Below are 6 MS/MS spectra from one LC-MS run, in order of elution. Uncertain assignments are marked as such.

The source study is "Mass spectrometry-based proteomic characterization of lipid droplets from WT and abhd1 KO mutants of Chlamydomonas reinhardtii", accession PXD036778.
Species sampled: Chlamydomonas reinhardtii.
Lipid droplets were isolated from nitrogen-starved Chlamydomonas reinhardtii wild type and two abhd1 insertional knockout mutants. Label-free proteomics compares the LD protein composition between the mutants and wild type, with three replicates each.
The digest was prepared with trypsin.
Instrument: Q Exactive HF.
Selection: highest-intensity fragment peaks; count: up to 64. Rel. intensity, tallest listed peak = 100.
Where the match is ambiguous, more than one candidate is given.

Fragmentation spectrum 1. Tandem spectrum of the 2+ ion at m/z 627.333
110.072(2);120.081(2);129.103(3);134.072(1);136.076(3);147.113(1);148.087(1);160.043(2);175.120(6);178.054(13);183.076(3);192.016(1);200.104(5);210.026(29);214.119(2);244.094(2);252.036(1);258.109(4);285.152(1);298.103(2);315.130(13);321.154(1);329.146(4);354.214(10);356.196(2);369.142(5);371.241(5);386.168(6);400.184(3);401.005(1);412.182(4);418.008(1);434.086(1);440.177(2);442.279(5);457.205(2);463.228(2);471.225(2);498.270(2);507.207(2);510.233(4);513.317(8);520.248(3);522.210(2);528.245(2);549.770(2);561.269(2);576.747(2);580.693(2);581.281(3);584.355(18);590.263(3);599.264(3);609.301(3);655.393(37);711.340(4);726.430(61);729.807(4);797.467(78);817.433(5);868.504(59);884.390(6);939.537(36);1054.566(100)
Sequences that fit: {"AQDAAAAAAAAPVR": 0.99}
Modified residues: none
Matched intensity: 79%
Bond coverage: 11 of 13
Protein's organism: Chlamydomonas reinhardtii
Order taken from the database: A1-Q2, P12-V13
Explained peaks:
| m/z | ion |
|---|---|
| 175.12 | y1+ +R |
| 371.24 | y3+ +PV |
| 442.28 | y4+ +A |
| 513.32 | y5+ +A |
| 584.36 | y6+ +A |
| 655.39 | y7+ +A |
| 726.43 | y8+ +A |
| 797.47 | y9+ +A |
| 868.50 | y10+ +A |
| 939.54 | y11+ +A |
| 1054.57 | y12+ +D |
| 200.10 | b2+ +AQ |
| 315.13 | b3+ +D |
| 386.17 | b4+ +A |
| 457.21 | b5+ +A |
| 528.25 | b6+ +A |
| 354.21 | y3-NH3+ |
| 183.08 | b2-NH3+ |
| 298.10 | b3-NH3+ |
| 369.14 | b4-NH3+ |
| 440.18 | b5-NH3+ |
| 510.23 | b6-H2O+ |
| 214.12 | internal-AAA |
| 244.09 | internal-QD |
| 258.11 | internal-DAA |
| 329.15 | internal-DAAA |

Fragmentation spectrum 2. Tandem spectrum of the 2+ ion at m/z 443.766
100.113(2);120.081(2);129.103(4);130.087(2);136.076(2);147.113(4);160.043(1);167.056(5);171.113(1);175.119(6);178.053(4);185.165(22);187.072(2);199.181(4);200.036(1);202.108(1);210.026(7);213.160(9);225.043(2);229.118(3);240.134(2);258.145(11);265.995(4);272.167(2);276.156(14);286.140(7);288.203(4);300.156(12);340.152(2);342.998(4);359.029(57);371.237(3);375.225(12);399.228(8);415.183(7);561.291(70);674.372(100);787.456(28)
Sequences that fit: {"VLIGEVEK": 0.99}
Modified residues: none
Matched intensity: 71%
Bond coverage: 6 of 7
Order taken from the database: G4-E5
Explained peaks:
| m/z | ion |
|---|---|
| 147.11 | y1+ +K |
| 276.16 | y2+ +E |
| 375.23 | y3+ +V |
| 561.29 | y5+ +GE |
| 674.37 | y6+ +I |
| 787.46 | y7+ +L |
| 213.16 | b2+ +VL |
| 129.10 | y1-H2O+ |
| 130.09 | y1-NH3+ |
| 258.15 | y2-H2O+ |
| 185.17 | a2+ |
| 171.11 | internal-IG |
| 187.07 | internal-GE |
| 229.12 | internal-EV |
| 286.14 | internal-GEV |
| 300.16 | internal-IGE |
| 415.18 | internal-GEVE |

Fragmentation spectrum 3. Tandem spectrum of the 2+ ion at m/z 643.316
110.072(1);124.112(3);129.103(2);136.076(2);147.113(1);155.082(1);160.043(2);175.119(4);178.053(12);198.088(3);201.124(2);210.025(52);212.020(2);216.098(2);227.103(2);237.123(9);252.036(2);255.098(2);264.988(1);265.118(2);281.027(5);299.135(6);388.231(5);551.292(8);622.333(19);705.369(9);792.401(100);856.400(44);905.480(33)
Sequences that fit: {"GSATLSM[Oxidation]AYAAAR": 0.95}
Modified residues: oxidation on M7
Matched intensity: 70%
Bond coverage: 6 of 12
Order taken from the database: G1-A3, T4-L5, S6-M7
Explained peaks:
| m/z | ion |
|---|---|
| 175.12 | y1+ +R |
| 388.23 | y4+ +AAA |
| 551.29 | y5+ +Y |
| 622.33 | y6+ +A |
| 856.40 | y8+ +SM[Oxidation] |
| 216.10 | b3+ +GSA |
| 705.37 | y7-CH4SO+ |
| 792.40 | y8-CH4SO+ |
| 905.48 | y9-CH4SO+ |
| 198.09 | b3-H2O+ |
| 299.14 | b4-H2O+ |
| 136.08 | Imm-Y |

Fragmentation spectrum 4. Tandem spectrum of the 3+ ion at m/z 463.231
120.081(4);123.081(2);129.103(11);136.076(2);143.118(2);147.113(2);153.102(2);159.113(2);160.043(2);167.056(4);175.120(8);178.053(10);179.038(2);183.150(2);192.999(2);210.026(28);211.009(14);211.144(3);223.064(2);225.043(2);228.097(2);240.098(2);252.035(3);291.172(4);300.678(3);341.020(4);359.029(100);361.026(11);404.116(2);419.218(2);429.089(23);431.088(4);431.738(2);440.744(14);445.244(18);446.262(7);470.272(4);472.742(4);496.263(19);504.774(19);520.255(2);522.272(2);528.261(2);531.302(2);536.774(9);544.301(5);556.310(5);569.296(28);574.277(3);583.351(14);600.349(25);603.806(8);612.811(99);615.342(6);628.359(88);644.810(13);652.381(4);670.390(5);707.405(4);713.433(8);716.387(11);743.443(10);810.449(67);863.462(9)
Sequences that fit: {"VSEQFTAM[Oxidation]FRR": 0.55}
Explained peaks:
| m/z | ion |
|---|---|
| 175.12 | y1+ +R |
| 472.74 | y7++ |
| 536.77 | y8++ +Q |
| 644.81 | y10++ +SE |
| 440.74 | y7-CH4SO++ |
| 504.77 | y8-CH4SO++ |
| 528.26 | y8-NH3++ |
| 612.81 | y10-CH4SO++ |
| 159.11 | a2+ |
| 120.08 | Imm-F |

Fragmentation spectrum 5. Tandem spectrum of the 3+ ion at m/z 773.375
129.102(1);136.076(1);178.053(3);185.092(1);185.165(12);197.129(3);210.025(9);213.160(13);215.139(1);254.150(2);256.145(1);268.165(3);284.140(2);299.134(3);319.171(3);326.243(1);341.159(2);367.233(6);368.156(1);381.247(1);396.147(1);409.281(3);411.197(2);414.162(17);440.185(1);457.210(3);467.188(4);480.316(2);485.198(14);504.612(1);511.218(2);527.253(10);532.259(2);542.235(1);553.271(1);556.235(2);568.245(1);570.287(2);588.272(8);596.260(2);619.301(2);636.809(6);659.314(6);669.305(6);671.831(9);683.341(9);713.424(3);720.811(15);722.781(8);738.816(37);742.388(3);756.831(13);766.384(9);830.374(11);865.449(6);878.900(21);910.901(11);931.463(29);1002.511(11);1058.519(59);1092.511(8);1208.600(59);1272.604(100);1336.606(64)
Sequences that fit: {"VIITAPSNDAPM[Oxidation]YVM[Oxidation]GVNHEK": 0.90}
Modified residues: oxidation on M12 and oxidation on M15
Matched intensity: 57%
Bond coverage: 8 of 20
Order taken from the database: V1-I2, T4-A5, P6-A10, P11-M12, Y13-V14, G16-V17, N18-K21
Explained peaks:
| m/z | ion |
|---|---|
| 527.25 | y4+ |
| 683.34 | y6+ +GV |
| 830.37 | y7+ +M[Oxidation] |
| 1092.51 | y9+ +YV |
| 1336.61 | y11+ +PM[Oxidation] |
| 910.90 | y16++ |
| 213.16 | b2+ +VI |
| 326.24 | b3+ +I |
| 129.10 | y1-H2O+ |
| 766.38 | y7-CH4SO+ |
| 865.45 | y8-CH4SO+ |
| 1272.60 | y11-CH4SO+ |
| 878.90 | y16-CH4SO++ |
| 409.28 | b4-H2O+ |
| 480.32 | b5-H2O+ |
| 1208.60 | b12-H2O+ |
| 185.17 | a2+ |
| 414.16 | internal-PSND |
| 485.20 | internal-PSNDA |
| 136.08 | Imm-Y |
Looks chimeric with: GGSPWGAGTLAGPDGSR (2+, m/z 771.87): b4+ 299.13, y3+ 319.17, b6+ 542.24, y6+ 588.27, y12+ 1058.52

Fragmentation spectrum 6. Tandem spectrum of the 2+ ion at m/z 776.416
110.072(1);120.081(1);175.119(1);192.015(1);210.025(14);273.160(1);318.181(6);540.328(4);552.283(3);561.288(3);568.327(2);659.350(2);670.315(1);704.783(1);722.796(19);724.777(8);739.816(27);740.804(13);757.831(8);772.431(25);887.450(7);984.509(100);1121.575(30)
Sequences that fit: {"VAFIHPDLGLGGAER": 0.99}
Modified residues: none
Matched intensity: 66%
Bond coverage: 7 of 14
Protein's organism: Chlamydomonas reinhardtii
Order taken from the database: V1-F3, G9-E14
Explained peaks:
| m/z | ion |
|---|---|
| 175.12 | y1+ +R |
| 659.35 | y7+ |
| 772.43 | y8+ +L |
| 887.45 | y9+ +D |
| 984.51 | y10+ +P |
| 1121.58 | y11+ +H |
| 561.29 | y11++ |
| 318.18 | b3+ +VAF |
| 568.33 | b5+ +IH |
| 552.28 | y11-H2O++ |
| 540.33 | a5+ |
| 110.07 | Imm-H |
| 120.08 | Imm-F |